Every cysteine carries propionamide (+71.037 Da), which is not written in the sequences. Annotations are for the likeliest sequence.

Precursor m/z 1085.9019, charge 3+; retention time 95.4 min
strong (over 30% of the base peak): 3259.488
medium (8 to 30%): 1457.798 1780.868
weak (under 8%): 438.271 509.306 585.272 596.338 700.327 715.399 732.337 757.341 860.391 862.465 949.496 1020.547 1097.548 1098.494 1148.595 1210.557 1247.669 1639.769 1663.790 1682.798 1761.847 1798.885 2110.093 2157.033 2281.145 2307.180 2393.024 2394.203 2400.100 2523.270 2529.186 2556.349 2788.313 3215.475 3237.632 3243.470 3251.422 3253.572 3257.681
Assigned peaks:
internal PLVQ	438.271
internal PLVQA	509.306
internal PLVQAS	596.338
b6	700.327
y7	715.399
b7	757.341
y8	862.465
y9	949.496
y10	1020.547
y11	1148.595
b12	1210.557
y12	1247.669
y14	1457.798
b17-NH3	1682.798
b18-H2O	1780.868
b18	1798.885
b23	2307.180
b24	2394.203
b25-H2O	2523.270
y26	2556.349
Matches: {"QESNQIGPEGGILSSTTVPLVQASFPEGALTK": "very likely, 90%"}
Mods: none | Elemental formula: C142H231N37O50 | Theoretical neutral mass: 3254.6671 Da | Precursor error: +5.2 ppm | Intensity explained: 33% | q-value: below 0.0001 | Source protein: Ankyrin-3 (ANK3, Q12955) | Location: 1142-1173 | Organism: Homo sapiens

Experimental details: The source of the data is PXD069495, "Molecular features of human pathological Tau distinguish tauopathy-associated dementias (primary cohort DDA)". Sample from Homo sapiens. Sample details: material: cerebral cortex; clinical group: chronic traumatic encephalopathy; extract: sarkosyl-insoluble fraction. Proteolysis: trypsin. The measurements were made on timsTOF Pro.